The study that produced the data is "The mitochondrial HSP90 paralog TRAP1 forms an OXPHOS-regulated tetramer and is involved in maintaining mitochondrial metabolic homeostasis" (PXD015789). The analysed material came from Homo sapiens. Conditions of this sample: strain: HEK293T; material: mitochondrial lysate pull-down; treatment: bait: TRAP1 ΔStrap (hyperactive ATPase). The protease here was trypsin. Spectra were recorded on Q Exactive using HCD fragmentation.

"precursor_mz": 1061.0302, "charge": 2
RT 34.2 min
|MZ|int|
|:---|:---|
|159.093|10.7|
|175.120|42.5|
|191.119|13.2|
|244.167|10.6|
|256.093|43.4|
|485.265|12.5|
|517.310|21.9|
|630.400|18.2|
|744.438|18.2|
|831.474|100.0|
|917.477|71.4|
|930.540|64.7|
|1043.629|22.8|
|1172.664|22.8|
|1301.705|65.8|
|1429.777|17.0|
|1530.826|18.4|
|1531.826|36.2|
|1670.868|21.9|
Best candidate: DTGIGM[+15.9949]TQEELVSNLGTIAR (prob. 0.99)
Modifications: oxidation on M6; Backbone bonds with an ion: 11 of 19; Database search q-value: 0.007; Neutral mass: 2120.046 Da
Annotated peaks: y1+ (175.120); y5+ (517.310); y6+ (630.400); y7+ (744.438); y8+ (831.474); y9+ (930.540); y10+ (1043.629); y11+ (1172.664); y12+ (1301.705); y13+ (1429.777); y14+ (1530.826); b3-H2O+ (256.093)